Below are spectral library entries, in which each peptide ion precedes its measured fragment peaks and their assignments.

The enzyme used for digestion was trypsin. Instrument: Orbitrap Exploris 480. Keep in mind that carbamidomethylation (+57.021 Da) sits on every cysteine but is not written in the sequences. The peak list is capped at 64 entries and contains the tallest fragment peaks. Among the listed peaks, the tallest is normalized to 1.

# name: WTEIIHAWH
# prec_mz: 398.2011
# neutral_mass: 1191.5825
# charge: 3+
   Ion m/z       Int. Annotation
   120.081       0.22
   123.117       0.11
   129.102       0.08
   130.065       0.32
   132.081       0.30
   133.044       0.05
   136.076       0.06
   143.094       0.08
   144.081       0.05
   147.112       0.04
   156.077       0.45        y1+
   159.092       0.63 immonium W
   170.060       0.55
   173.129       0.24
   175.119       0.11
   185.129       0.07
   185.165       0.29
   187.087       0.04
   199.180       0.07
   201.123       0.10
   203.083       0.29
   203.104       0.08
   209.104       0.09
   213.159       0.27
   215.116       0.05
   215.140       0.06
   226.761       1.00
   226.789       0.06
   228.134       0.05
   231.096       0.26
   239.212       0.05
   244.137       0.04
   250.154       0.12
   267.207       0.06
   280.649       0.04
   284.197       0.08
   314.190       0.04
   319.145       0.09
   322.182       0.04
   325.022       0.04
   332.171       0.07       y5++
   338.067       0.46
   342.156       0.20        y2+
   367.259       0.08
   368.195       0.04
   377.170       0.04
   382.956       0.06
   392.522       0.05   p-NH3+++
   395.182       0.09    y3-H2O+
   400.154       0.09
   403.204       0.11
   413.192       0.20        y3+
   431.237       0.10
   444.231       0.08   y7-H2O++
   503.754       0.05       y8++
   550.251       0.45        y4+
   618.328       0.04
   621.357       0.06
   663.337       0.09        y5+
   765.413       0.11
   776.413       0.20        y6+
  1069.748       0.05
  1102.248       0.06
  1125.250       0.06
END
Estimated probability: 99%

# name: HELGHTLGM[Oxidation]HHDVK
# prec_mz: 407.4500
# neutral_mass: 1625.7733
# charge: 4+
   Ion m/z       Int. Annotation
   120.081       0.11
   129.102       0.89    y1-H2O+
   130.086       0.51    y1-NH3+
   130.159       0.06
   133.043       0.09
   147.113       1.00        y1+
   175.119       0.08
   187.144       0.25 internal-TL-CO
   203.082       0.14
   215.139       0.12 internal-TL
   226.749       0.18
   226.780       0.08
   228.171       0.08    y2-H2O+
   233.165       0.12
   239.114       0.15        a2+
   239.972       0.09
   246.181       0.76        y2+
   249.098       0.06    b2-H2O+
   253.093       0.32 internal-HD
   267.110       0.27        b2+
   294.181       0.09
   305.149       0.05
   316.155       0.05
   329.159       0.14   b6-H2O++
   340.510       0.06
   352.159       0.06 internal-HDV
   361.206       0.11        y3+
   367.850       0.06
   437.213       0.34        b4+
   498.267       0.45        y4+
   524.257       0.08
   530.211       0.12
   542.259       0.05
   546.281       0.96        a5+
   556.257       0.07    b5-H2O+
   574.273       0.66        b5+
   629.315       0.20
   643.294       0.10
   647.308       0.10
   675.324       0.40        b6+
   702.337       0.12
   707.281       0.06
   741.345       0.10
   742.396       0.10
   744.348       0.07
   753.342       0.08
   759.377       0.13
   775.384       0.17  y7-CH4SO+
   781.893       0.11
   782.391       0.22
   813.400       0.46
   839.392       0.05        y7+
   845.425       0.19        b8+
   989.516       0.09  y9-CH4SO+
  1003.473       0.13
  1037.530       0.10
  1299.595       0.94
  1317.617       0.50 b12-CH4SO+
  1363.595       0.57   b12-H2O+
  1381.612       0.66       b12+
  1416.682       0.15 b13-CH4SO+
  1446.693       0.05
  1544.769       0.75
  1608.764       0.39
END
Estimated probability: 99%